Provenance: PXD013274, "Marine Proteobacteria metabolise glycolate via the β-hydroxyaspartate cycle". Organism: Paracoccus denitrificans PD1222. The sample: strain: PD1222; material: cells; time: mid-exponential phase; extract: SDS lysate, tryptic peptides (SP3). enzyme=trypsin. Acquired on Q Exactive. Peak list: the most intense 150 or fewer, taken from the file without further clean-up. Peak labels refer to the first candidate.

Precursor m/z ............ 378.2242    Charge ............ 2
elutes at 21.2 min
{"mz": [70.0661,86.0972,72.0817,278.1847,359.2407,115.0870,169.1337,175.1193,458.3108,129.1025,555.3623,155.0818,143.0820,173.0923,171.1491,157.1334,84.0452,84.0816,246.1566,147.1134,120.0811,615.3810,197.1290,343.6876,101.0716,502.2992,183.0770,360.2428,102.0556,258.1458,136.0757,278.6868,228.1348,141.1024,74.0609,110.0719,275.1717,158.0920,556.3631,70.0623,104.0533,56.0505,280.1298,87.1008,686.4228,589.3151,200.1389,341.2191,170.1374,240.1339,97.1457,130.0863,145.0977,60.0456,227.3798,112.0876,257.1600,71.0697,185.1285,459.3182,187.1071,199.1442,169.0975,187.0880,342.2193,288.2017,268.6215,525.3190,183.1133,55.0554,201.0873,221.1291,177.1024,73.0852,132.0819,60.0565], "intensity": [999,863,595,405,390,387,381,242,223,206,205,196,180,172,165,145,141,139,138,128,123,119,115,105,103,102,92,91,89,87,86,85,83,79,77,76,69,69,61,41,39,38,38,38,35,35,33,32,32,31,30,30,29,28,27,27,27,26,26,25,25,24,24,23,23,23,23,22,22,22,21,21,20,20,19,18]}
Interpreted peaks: 175.1193 y1, 246.1566 y2, 359.2407 y3, 458.3108 y4, 555.3623 y5, 278.1847 y5^2, 201.0873 b2, 158.0920 y1-NH3, 183.0770 b2-H2O, 280.1298 b3-H2O, 102.0556 a1, 173.0923 a2, 141.1024 AP-CO internal, 157.1334 LA-CO internal, 169.0975 AP internal, 169.1337 PV-CO internal, 185.1285 LA internal, 197.1290 PV internal, 70.0661 imm. P, 72.0817 imm. V, 84.0452 imm. E-H2O, 86.0972 imm. L/I, 112.0876 imm. R-NH3, 71.0697 imm. P isotope, 73.0852 imm. V isotope, 87.1008 imm. L/I isotope, 170.1374 PV-CO internal isotope, 278.6868 y5^2 isotope, 360.2428 y3 isotope, 459.3182 y4 isotope, 556.3631 y5 isotope
Rank 1: EAPVLAR
Chance of being right: 95%
Chemical formula: C33H58N10O10; Explained intensity: 65%; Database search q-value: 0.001; Protein match: GTP cyclohydrolase-2 (ribA, A1B4M1); Protein positions: 202-208